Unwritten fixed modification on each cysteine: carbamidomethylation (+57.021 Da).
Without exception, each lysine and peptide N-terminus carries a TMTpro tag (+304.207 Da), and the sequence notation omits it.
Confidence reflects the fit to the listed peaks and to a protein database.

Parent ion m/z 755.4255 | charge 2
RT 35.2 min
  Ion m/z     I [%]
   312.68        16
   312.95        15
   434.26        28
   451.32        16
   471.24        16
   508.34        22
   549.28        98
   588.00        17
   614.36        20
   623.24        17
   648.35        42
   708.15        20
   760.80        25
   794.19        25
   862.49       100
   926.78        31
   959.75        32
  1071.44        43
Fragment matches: y1 +K at 451.32; y2 +G at 508.34; y5 +PEQ at 862.49; b1 +E at 434.26; b2 +D at 549.28; b3 +V at 648.35
Candidate peptides:
1) EDVPEQGK (98%)
Mods: only the fixed ones
Monoisotopic mass: 1508.8332 Da
Error: +2.2 ppm
Explained intensity: 52%
Backbone bonds with an ion: 5 of 7
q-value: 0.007
Protein match: Putative E3 ubiquitin-protein ligase UBR7 (UBR7, Q8N806)
Position in protein: 238-245
Residues whose order the peaks leave open: P4-Q6

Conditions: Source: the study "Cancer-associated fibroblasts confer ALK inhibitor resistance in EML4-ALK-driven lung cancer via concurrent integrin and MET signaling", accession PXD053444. The sample analysed here came from Homo sapiens. Sample details: run type: fraction series; extract: whole proteome (no phospho-enrichment); tmt channels: vehicle (DMSO) or ALK inhibitor (AL1), monoculture or coculture with fibroblasts, 4 replicates each; fraction: 04. Protease used: trypsin. Instrument = Q Exactive.